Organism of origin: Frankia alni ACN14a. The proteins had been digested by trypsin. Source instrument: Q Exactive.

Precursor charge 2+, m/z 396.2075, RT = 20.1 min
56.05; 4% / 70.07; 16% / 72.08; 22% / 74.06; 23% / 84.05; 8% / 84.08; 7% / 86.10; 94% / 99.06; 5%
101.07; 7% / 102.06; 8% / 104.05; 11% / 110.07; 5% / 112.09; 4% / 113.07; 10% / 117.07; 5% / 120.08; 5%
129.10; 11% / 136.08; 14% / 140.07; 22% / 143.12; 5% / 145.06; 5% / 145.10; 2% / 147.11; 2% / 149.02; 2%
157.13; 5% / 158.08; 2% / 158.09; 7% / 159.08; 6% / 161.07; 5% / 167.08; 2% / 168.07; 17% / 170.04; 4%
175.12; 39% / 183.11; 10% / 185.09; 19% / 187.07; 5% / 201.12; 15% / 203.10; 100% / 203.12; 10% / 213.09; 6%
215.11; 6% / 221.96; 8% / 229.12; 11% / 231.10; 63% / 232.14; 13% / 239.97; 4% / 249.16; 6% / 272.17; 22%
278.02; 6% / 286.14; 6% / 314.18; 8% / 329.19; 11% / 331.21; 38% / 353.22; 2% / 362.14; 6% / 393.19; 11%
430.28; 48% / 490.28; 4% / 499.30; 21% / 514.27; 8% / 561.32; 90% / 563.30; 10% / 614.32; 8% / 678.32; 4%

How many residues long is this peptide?
It contains 7 residues.

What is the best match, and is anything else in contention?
{"TEMVVGR": 0.99}

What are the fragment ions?
203.10 [a2+] | 561.32 [y5+] | 231.10 [b2+] | 430.28 [y4+] | 175.12 [y1+] | 331.21 [y3+] | 74.06 [a1+] | 72.08 [immonium V] | 232.14 [y2+] | 104.05 [immonium M] | 84.05 [immonium E-H2O] | 314.18 [y3-NH3+] | 102.06 [immonium E] | 158.09 [y1-NH3+] | 215.11 [y2-NH3+] | 213.09 [b2-H2O+] | 362.14 [b3+] | 112.09 [immonium R-NH3]

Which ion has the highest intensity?
The peak at m/z 203.10 is assigned to a2+, which represents the first 2 residues (TE), charge 1+, minus CO.

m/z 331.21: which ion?
m/z 331.21 is due to y3+, that is, the last 3 residues (VGR), charge 1+.

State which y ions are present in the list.
y1, y2, y3, y4 and y5.

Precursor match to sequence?
Since the calculated m/z is 396.2076, the error works out to -0.3 ppm.